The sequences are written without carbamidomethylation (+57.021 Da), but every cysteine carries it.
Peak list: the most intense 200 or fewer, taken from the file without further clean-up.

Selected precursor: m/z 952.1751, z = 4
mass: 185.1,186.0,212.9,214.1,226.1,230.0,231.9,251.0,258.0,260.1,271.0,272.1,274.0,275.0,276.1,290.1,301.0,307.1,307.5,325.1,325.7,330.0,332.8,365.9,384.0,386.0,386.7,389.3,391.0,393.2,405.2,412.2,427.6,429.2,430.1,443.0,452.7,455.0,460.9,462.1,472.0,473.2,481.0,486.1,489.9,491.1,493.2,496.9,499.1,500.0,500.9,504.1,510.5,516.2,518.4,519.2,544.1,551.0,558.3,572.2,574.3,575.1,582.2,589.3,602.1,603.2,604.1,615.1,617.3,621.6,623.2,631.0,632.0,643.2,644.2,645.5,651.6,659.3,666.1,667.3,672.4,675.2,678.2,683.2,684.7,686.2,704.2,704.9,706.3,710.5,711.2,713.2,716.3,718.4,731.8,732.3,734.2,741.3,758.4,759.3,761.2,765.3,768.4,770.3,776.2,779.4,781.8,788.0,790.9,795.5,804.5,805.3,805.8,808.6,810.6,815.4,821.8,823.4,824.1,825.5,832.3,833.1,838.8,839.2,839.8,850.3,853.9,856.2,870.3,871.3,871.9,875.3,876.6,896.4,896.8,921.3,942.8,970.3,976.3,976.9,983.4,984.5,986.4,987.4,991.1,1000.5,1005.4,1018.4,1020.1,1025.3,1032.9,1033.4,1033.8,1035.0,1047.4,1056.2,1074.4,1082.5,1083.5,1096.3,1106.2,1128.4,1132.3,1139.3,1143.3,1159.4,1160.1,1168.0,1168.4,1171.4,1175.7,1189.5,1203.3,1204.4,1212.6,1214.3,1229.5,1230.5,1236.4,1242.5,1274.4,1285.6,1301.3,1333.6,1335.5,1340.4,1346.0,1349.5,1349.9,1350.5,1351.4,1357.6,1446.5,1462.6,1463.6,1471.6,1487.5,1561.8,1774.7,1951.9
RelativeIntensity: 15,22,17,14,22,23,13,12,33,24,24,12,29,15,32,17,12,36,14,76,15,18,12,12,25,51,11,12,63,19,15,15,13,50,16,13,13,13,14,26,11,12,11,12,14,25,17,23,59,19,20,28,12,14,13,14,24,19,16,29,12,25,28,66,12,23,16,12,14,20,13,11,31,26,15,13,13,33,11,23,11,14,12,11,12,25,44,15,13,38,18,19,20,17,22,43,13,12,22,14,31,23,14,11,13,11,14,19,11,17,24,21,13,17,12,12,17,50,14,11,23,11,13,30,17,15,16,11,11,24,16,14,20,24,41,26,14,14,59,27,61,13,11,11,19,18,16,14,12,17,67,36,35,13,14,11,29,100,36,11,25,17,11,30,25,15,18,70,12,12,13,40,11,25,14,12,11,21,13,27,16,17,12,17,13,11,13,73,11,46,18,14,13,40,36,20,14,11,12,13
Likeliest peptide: KPVPCQICVCDNGNVLCDDVICDELKDCPNAK
Match confidence: 99%
Modifications: only the fixed ones; Explained intensity: 26%; Cleavage: one end was not made by the enzyme; Residues whose order the peaks leave open: K1-P2, P4-C5, Q6-I7, V9-C10, G13-V15, C17-D19, E24-L25, P29-K32
Ions assigned: [(1082.5, "b9+ or y18++"), (325.1, "b3+"), (1349.5, "y11+"), (1168.0, "y20++"), (1032.9, "y17++"), (589.3, "y5+"), (983.4, "b8+"), (976.3, "y16++"), (823.4, "b7+"), (429.2, "y4+"), (704.2, "y6+"), (1462.6, "y12+"), (1189.5, "y10+"), (1463.6, "y12+ isotope"), (1074.4, "y9+"), (572.2, "y5-NH3+"), (582.2, "b5+"), (1242.5, "b10+"), (832.3, "y7+"), (226.1, "b2+"), (1471.6, "b12+"), (430.1, "y4+ isotope"), (405.2, "b4-NH3+"), (412.2, "y4-NH3+ or b7++"), (1357.6, "b11+"), (984.5, "b8+ isotope"), (1774.7, "y15-NH3+"), (1561.8, "y13+")]

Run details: The proteins underwent trypsin digestion. Precursors were fragmented using HCD. Fragments were measured at unit resolution, so match them within 0.5 m/z.